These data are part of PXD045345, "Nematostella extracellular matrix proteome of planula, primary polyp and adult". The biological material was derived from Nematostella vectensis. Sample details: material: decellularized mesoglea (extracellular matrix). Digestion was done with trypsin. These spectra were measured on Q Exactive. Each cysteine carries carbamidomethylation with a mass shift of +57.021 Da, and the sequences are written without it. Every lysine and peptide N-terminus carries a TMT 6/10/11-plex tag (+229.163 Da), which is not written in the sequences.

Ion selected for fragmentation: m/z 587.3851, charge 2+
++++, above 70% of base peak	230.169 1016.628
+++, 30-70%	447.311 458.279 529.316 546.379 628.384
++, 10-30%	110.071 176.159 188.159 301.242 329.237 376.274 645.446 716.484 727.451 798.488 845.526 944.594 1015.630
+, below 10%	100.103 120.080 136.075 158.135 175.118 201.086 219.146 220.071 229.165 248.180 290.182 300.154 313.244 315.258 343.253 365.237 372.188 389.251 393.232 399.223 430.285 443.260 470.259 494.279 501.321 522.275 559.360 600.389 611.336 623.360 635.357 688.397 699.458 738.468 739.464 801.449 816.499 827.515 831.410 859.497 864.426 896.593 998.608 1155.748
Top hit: VEAVVAK [99%]
Mods: only the fixed ones
Precursor mass error: +1.9 ppm
Share of listed intensity explained: 66%
Backbone bonds with an ion: 6 of 6
Taxon: Nematostella vectensis
Observed mass: 1172.756 Da
Peaks accounted for:
376.274,y1
447.311,y2
546.379,y3
645.446,y4
716.484,y5
845.526,y6
329.237,b1
458.279,b2
529.316,b3
628.384,b4
727.451,b5
798.488,b6
699.458,y5-17
827.515,y6-18
301.242,a1
430.285,a2
501.321,a3
600.389,a4
201.086,int EA
300.154,int EAV
399.223,int EAVV
230.169,cleaved tag